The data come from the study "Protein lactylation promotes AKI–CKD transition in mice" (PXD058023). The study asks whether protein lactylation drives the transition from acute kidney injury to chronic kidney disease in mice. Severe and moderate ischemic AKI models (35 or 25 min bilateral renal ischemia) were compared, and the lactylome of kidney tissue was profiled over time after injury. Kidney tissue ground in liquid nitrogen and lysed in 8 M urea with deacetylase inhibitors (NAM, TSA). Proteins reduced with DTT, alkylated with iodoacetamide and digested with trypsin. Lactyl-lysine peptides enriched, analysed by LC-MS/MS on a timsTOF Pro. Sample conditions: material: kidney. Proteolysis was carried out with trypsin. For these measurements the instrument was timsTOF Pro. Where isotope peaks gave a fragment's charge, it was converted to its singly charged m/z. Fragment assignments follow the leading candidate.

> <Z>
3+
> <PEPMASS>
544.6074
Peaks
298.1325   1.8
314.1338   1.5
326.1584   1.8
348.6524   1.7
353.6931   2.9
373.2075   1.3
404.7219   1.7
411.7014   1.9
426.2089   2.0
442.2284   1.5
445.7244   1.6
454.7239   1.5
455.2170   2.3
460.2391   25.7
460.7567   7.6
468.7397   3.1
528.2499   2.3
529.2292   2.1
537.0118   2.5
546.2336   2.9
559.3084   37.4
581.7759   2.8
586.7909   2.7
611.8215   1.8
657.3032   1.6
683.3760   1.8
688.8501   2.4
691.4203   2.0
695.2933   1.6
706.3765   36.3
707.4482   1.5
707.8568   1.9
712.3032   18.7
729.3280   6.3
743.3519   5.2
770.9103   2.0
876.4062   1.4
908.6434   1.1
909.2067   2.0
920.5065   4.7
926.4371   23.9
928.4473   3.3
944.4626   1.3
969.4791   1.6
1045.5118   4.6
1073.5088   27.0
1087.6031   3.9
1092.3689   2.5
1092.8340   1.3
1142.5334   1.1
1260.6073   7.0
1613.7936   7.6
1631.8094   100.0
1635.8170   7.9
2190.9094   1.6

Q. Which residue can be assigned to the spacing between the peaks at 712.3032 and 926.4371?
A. gap=214.1339; residue=lysine (K) with hydroxyisobutyrylation; residue mass=214.1317

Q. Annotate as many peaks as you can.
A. 373.2075 y3 +PEK | 460.2391 y4 +S | 559.3084 y5 +V | 706.3765 y6 +F | 353.6931 y6++ | 920.5065 y7 +K[hydroxyisobutyryl] | 460.7567 y7++ | 712.3032 b6 | 926.4371 b7 +K[hydroxyisobutyryl] | 1073.5088 b8 +F | 586.7909 b9++ +V | 743.3519 b12++ +SPE | 442.2284 y4-H2O | 528.2499 b8-H2O++ | 1045.5118 a8 | 1631.8094 prec | 314.1338 internal SPE

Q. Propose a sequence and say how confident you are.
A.
* GTHTWEK[hydroxyisobutyryl]FVSPEK	very likely, 90%